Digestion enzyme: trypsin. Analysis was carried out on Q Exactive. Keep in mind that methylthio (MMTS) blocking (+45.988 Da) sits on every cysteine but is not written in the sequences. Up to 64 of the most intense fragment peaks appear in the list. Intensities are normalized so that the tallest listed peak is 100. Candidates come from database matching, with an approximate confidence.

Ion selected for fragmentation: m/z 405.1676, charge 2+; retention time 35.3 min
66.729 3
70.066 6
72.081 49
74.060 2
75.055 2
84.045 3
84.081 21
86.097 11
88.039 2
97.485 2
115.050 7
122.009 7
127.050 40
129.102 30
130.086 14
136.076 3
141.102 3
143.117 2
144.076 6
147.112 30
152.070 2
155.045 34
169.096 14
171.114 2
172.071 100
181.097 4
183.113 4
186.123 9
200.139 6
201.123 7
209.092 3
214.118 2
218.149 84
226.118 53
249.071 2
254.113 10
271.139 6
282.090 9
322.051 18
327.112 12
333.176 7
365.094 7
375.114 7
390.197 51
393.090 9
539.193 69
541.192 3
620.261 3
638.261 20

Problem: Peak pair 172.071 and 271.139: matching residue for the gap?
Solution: A gap of 99.068 fits valine (V), residue mass 99.068.

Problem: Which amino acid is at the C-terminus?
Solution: Residue: lysine (K).

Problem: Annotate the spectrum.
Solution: 147.112 is y1, 218.149 is y2, 333.176 is y3, 390.197 is y4, 539.193 is y5, 638.261 is y6, 172.071 is b2, 271.139 is b3, 129.102 is y1-H2O, 130.086 is y1-NH3, 200.139 is y2-H2O, 201.123 is y2-NH3, 155.045 is b2-NH3, 254.113 is b3-NH3, 144.076 is a2, 186.123 is int NV-CO, 214.118 is int NV, 249.071 is int VC, 322.051 is int CGD, 393.090 is int CGDA, 72.081 is immonium V, 84.081 is immonium K-NH3, 88.039 is immonium D

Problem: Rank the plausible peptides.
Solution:
1) GNVCGDAK: confident, 99%

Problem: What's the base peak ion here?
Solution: The m/z 172.071 peak is b2, meaning the first 2 residues (GN), charge 1+.

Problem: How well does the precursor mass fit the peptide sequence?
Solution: Theoretical m/z = 405.1677, thus error = -0.1 ppm.